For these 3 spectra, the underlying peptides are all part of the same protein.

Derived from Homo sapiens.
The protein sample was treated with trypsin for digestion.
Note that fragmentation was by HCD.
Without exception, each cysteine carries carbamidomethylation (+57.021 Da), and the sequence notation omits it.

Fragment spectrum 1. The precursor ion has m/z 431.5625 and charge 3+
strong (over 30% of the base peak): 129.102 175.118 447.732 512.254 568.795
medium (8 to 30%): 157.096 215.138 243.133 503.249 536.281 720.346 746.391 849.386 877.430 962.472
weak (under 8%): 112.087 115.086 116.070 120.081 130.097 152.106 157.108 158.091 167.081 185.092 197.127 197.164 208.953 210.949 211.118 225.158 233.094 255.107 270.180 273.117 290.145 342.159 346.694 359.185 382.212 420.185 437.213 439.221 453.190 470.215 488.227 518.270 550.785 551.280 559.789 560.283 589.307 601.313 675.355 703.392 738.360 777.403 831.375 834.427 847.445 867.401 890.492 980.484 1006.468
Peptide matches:
* GVLEMARVFDR - very strong, 99%
Explained peaks: y1 175.118 | y2 290.145 | y3 437.213 | y4 536.281 | y5++ 346.694 | y6++ 382.212 | y7++ 447.732 | y8++ 512.254 | y9++ 568.795 | b2 157.096 | b3 270.180 | b10++ 559.789 | y1-H2O 157.108 | y1-NH3 158.091 | y2-NH3 273.117 | y3-NH3 420.185 | y4-H2O 518.270 | y5-NH3 675.355 | y6-NH3 746.391 | y7-NH3 877.430 | y7-NH3++ 439.221 | y8-NH3 1006.468 | y8-H2O++ 503.249 | y9-NH3++ 560.283 | b10-H2O++ 550.785 | a2 129.102 | int(LE-CO) 215.138 | int(LE) 243.133 | int(MAR) 359.185 | int(EMAR) 488.227 | imm(R-NH3) 112.087 | imm(F) 120.081

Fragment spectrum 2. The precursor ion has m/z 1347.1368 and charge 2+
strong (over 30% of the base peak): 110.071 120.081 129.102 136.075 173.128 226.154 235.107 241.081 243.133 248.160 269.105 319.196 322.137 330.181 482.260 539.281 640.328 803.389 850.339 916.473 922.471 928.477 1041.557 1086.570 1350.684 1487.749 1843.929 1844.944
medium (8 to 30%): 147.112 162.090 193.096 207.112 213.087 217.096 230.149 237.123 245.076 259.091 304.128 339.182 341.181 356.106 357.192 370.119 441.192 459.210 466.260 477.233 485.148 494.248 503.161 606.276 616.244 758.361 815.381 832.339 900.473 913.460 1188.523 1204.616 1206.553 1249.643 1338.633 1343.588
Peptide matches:
* FSIEEEDPKMHTYGIIYTGYATK - very strong, 99%
Explained peaks: y1 147.112 | y2 248.160 | y3 319.196 | y4 482.260 | y5 539.281 | y6 640.328 | y7 803.389 | y8 916.473 | y10 1086.570 | y11 1249.643 | y12 1350.684 | y13 1487.749 | y16 1843.929 | y16++ 922.471 | b2 235.107 | b4 477.233 | b5 606.276 | b7 850.339 | b11 1343.588 | y1-H2O 129.102 | y2-H2O 230.149 | y16-H2O++ 913.460 | b2-H2O 217.096 | b3-H2O 330.181 | b7-H2O 832.339 | b10-H2O 1188.523 | a2 207.112 | precursor-NH3++ 1338.633 | int(DP) 213.087 | int(PK) 226.154 | int(EE-H2O) 241.081 | int(IE) 243.133 | int(ED) 245.076 | int(EE) 259.091 | int(MH) 269.105 | int(TYG-H2O) 304.128 | int(TYG) 322.137 | int(DPK) 341.181 | int(PKM) 357.192 | int(SIEE) 459.210 | int(EEED) 503.161 | int(PKMHTY) 758.361 | imm(H) 110.071 | imm(F) 120.081 | imm(Y) 136.075 | y16 M+1 1844.944

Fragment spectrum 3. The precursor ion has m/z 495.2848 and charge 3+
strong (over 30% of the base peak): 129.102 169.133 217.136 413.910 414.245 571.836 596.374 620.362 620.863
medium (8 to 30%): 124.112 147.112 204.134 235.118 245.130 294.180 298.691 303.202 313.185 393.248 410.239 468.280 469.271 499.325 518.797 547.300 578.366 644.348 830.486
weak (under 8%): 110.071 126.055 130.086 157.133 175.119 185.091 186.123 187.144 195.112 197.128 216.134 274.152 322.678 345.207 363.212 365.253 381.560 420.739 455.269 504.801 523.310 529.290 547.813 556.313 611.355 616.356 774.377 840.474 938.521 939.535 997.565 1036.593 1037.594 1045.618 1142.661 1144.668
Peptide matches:
* IMPPSKPHPPVVGK - very strong, 99%
Explained peaks: y1 147.112 | y2 204.134 | y3 303.202 | y5 499.325 | y6 596.374 | y6++ 298.691 | y8 830.486 | y10 1045.618 | y10++ 523.310 | y11 1142.661 | y11++ 571.836 | y11+++ 381.560 | y12++ 620.362 | y12+++ 413.910 | b2 245.130 | y1-H2O 129.102 | y1-NH3 130.086 | y2-H2O 186.123 | y12-H2O++ 611.355 | a2 217.136 | int(PPV) 294.180 | int(PSK) 313.185 | int(KPH) 363.212 | int(PPVV) 393.248 | int(PPSK) 410.239 | int(PSKPH) 547.300 | int(PPSKPH) 644.348 | imm(H) 110.071 | y12+++ M+1 414.245 | y12++ M+1 620.863

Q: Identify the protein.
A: Fibronectin type 3 and ankyrin repeat domains protein 1 (FANK1, Q8TC84).

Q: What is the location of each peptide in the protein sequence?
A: IMPPSKPHPPVVGK (6-19), FSIEEEDPKMHTYGIIYTGYATK (47-69), GVLEMARVFDR (313-323).

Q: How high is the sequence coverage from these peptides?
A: In residues: 48 of 345, or 14%.